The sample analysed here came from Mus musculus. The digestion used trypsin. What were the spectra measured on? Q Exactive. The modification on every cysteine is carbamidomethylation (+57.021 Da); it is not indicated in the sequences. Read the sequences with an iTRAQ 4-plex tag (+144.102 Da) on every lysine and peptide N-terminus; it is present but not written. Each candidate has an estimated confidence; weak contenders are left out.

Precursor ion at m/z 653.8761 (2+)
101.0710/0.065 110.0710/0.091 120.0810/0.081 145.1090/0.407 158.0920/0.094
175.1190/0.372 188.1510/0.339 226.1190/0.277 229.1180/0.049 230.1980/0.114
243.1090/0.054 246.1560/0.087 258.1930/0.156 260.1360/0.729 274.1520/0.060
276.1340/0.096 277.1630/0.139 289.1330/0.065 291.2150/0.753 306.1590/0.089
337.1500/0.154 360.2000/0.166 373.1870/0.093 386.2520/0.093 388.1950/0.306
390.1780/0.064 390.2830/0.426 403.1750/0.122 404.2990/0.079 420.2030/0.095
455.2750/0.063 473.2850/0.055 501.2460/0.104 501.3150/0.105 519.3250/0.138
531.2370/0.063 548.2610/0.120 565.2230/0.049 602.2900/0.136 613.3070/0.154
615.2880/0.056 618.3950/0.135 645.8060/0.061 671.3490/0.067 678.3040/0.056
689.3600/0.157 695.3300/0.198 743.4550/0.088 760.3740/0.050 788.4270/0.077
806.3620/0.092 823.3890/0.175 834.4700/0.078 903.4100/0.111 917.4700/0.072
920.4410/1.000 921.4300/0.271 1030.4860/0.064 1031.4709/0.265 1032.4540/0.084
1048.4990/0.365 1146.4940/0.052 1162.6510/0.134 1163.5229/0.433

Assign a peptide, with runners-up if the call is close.
LQSSEVEVK
How sure: almost certain

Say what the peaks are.
ion	m/z
y1	291.2150
y2	390.2830
y3	519.3250
y4	618.3950
y6	834.4700
b1	258.1930
b2	386.2520
b3	473.2850
b5	689.3600
b6	788.4270
b7	917.4700
y3-H2O	501.3150
b3-H2O	455.2750
b5-H2O	671.3490
a1	230.1980
imm. Q	101.0710
tag ion	145.1090

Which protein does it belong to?
Ribosome-binding protein 1 (Rrbp1, Q99PL5), residues 1125 to 1133 (not unique: other genes encoding it, 1).

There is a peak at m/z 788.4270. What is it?
m/z 788.4270 corresponds to b6, i.e. the first 6 residues (LQSSEV), charge 1+.